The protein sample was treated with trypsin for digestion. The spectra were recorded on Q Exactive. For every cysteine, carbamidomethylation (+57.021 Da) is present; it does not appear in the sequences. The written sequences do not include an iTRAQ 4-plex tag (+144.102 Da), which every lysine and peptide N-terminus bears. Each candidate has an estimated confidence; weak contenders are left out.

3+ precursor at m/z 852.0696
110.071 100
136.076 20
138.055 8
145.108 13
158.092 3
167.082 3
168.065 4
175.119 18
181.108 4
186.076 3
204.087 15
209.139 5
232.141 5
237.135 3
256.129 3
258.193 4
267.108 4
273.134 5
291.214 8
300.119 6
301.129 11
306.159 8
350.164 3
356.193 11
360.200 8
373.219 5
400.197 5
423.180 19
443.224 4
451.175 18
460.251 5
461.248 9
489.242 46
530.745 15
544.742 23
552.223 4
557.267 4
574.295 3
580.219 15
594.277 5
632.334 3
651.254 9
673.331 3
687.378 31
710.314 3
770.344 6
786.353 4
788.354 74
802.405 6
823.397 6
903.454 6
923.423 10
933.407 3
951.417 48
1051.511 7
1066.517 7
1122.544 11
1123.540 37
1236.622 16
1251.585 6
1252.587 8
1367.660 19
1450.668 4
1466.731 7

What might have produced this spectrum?
SQEPSDYHVMLGYTDLNSPTR
Confidence in the match: 0.99
Other possibilities: nothing close

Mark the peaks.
{"H immonium": 110.071, "Y immonium": 136.076, "intact tag": 145.108, "y1-NH3": 158.092, "y1": 175.119, "int. HV-CO": 209.139, "b1": 232.141, "int. HV": 237.135, "int. YH-CO": 273.134, "int. PSD": 300.119, "int. YH": 301.129, "y3-NH3": 356.193, "b2": 360.200, "y3": 373.219, "int. YHV": 400.197, "y4-NH3": 443.224, "y4": 460.251, "a3": 461.248, "b3": 489.242, "b8++": 544.742, "y5-NH3": 557.267, "y5": 574.295, "b9++": 594.277, "b5": 673.331, "y6": 687.378, "b6-H2O": 770.344, "b6": 788.354, "y7": 802.405, "y8": 903.454, "a7": 923.423, "b7-H2O": 933.407, "b7": 951.417, "y9": 1066.517, "y10": 1123.540, "y11": 1236.622, "y12": 1367.660, "y13": 1466.731}

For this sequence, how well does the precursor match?
The expected m/z is 852.0715, making the error -2.3 ppm.

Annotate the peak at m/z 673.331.
The ion observed at m/z 673.331 is b5. It represents the first 5 residues (SQEPS), charge 1+.